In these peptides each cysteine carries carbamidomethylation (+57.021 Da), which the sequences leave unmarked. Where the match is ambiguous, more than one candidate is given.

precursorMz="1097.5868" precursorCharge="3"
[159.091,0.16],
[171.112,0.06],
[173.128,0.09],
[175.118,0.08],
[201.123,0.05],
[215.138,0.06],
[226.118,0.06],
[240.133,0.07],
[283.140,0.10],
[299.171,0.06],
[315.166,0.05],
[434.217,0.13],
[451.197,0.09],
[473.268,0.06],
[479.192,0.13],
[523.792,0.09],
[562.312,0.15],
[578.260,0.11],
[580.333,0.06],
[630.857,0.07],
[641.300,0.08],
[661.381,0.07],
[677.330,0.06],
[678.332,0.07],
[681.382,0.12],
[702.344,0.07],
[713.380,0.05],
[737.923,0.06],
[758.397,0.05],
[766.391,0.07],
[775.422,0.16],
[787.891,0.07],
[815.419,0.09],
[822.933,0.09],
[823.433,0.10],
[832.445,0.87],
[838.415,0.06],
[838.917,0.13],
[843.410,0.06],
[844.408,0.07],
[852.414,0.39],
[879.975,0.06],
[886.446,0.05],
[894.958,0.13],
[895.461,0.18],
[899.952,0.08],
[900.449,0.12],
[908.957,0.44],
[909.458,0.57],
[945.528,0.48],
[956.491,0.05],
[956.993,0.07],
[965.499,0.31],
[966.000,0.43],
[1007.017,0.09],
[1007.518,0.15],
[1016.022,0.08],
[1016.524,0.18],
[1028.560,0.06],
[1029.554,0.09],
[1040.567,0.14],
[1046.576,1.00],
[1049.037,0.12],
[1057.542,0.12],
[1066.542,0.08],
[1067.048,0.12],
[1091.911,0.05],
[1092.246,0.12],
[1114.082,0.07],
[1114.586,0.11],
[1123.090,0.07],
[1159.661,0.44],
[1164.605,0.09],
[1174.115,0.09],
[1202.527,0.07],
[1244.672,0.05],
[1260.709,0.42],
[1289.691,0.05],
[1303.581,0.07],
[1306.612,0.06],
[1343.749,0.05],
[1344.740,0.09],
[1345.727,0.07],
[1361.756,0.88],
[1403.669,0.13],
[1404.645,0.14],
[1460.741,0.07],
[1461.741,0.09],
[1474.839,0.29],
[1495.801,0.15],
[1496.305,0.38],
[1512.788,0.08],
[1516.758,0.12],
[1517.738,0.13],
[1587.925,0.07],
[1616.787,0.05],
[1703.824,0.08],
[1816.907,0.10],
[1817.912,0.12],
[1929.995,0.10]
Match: GDKPTTIVREFTDNELITTLTIGNVKCVR [confident, 99%]
Modifications: only the fixed ones
Calculated mass: 3289.7340 Da
Precursor error: +1.4 ppm
Explained intensity: 77%
Protein: Fatty acid-binding protein, muscle (fabp, Q9VGM2)
Species: Drosophila melanogaster
Observed mass: 3289.739 Da
Labelled peaks:
175.118: y1
434.217: y3
562.312: y4
661.381: y5
775.422: y6
832.445: y7
945.528: y8
473.268: y8 2+
1046.576: y9
523.792: y9 2+
1159.661: y10
580.333: y10 2+
1260.709: y11
630.857: y11 2+
1361.756: y12
681.382: y12 2+
1474.839: y13
737.923: y13 2+
1587.925: y14
1289.691: y22 2+
1495.801: y26 2+
713.380: b7
1244.672: b11
1460.741: b13
787.891: b14 2+
1703.824: b15
852.414: b15 2+
1816.907: b16
908.957: b16 2+
1929.995: b17
965.499: b17 2+
1016.022: b18 2+
1066.542: b19 2+
1123.090: b20 2+
758.397: y6-NH3
815.419: y7-NH3
1028.560: y9-H2O
1029.554: y9-NH3
1343.749: y12-H2O
1344.740: y12-NH3
283.140: b3-H2O
843.410: b15-H2O 2+
899.952: b16-H2O 2+
900.449: b16-NH3 2+
956.491: b17-H2O 2+
956.993: b17-NH3 2+
1007.017: b18-H2O 2+
1007.518: b18-NH3 2+
1057.542: b19-H2O 2+
1114.082: b20-H2O 2+
1164.605: b21-H2O 2+
1091.911: parent-NH3 3+
171.112: int. IG
215.138: int. TI
909.458: b16 2+ iso1
966.000: b17 2+ iso1
1016.524: b18 2+ iso1
1067.048: b19 2+ iso1
1092.246: parent-NH3 3+ iso1
1114.586: b20-H2O 2+ iso1
1461.741: b13 iso1
1496.305: y26 2+ iso1
1817.912: b16 iso1

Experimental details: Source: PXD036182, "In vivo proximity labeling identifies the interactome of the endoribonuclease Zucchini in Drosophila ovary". Material from Drosophila melanogaster was analysed. Sample conditions: material: ovary; genotype: transgenic Zucchini-TurboID; treatment: bait: Zucchini-TurboID; extract: streptavidin-enriched biotinylated peptides. Enzyme: trypsin. Spectra were acquired by HCD fragmentation; the instrument was Orbitrap Eclipse.